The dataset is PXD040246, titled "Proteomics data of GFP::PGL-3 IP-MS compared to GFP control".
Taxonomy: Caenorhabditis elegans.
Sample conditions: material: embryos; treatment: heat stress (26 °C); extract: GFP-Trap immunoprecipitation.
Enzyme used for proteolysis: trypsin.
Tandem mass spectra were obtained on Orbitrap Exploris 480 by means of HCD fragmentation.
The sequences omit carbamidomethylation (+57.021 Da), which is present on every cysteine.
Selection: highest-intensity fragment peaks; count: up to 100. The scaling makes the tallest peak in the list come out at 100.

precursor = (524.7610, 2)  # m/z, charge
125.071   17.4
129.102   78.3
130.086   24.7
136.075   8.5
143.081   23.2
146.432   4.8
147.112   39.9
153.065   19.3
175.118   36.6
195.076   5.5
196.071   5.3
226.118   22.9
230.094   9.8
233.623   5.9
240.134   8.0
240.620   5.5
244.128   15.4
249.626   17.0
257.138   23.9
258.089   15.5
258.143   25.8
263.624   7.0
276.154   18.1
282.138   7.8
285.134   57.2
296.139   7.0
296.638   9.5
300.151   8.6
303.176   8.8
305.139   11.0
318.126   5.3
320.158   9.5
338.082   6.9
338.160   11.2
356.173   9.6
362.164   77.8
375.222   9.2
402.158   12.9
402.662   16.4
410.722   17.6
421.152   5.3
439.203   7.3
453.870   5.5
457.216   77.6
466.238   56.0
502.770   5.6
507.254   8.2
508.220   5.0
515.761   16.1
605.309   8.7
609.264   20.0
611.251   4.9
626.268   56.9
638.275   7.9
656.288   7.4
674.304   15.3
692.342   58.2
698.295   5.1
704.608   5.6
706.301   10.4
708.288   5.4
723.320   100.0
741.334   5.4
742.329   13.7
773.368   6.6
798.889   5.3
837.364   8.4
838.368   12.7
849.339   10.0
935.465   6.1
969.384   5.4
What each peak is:
147.112 → y1 +K
276.154 → y2 +E
375.222 → y3 +V
605.309 → y5 +TE
692.342 → y6 +S
410.722 → y7++ +K
935.465 → y8 +D
674.304 → b6
773.368 → b7 +V
129.102 → y1-H2O
130.086 → y1-NH3
258.143 → y2-H2O
338.160 → y6-NH3++
656.288 → b6-H2O
318.126 → internal STE
Call: (+42.01)-ADKSTEVEK, probability 0.99
Modifications: acetylation on the N-terminus; Molecular formula: C43H73N11O19; Theoretical neutral mass: 1047.5084 Da; Matched intensity: 26%; Backbone bonds with an ion: 7 of 8; From protein: Ribosome biogenesis regulatory protein homolog (rrsr-1, Q9XVT0); Protein's organism: Caenorhabditis elegans; Order taken from the database: T5-E6